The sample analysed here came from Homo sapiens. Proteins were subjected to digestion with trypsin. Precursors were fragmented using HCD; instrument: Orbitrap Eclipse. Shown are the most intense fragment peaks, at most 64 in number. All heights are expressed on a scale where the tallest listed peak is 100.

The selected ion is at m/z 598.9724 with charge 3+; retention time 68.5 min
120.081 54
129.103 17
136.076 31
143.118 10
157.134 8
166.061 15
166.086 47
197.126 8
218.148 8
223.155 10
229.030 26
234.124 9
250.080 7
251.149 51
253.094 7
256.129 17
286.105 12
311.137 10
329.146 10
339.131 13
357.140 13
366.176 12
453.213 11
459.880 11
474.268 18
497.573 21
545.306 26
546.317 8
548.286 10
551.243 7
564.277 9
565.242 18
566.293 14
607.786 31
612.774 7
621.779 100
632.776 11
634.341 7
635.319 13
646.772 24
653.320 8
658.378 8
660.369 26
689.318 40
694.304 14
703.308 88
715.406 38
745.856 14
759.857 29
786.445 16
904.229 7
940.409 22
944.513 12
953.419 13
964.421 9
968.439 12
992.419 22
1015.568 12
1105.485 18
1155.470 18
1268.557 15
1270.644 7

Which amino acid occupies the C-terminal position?
K, lysine.

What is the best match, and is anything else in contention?
(-17.03)-QSSAPASPAASAAGLAGQAAK
Confidence in the match: confident, 99%

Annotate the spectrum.
y1-18: 129.103
y2: 218.148
b3: 286.105
a4: 329.146
b4-18: 339.131
b4: 357.140
y5: 474.268
y6: 545.306
y7: 658.378
y8: 715.406
y9: 786.445
y11: 944.513
b12-17: 992.419
y12: 1015.568

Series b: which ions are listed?
b3 and b4.

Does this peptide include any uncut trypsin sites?
Missed sites: 0.

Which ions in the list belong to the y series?
y2, y5, y6, y7, y8, y9, y11 and y12.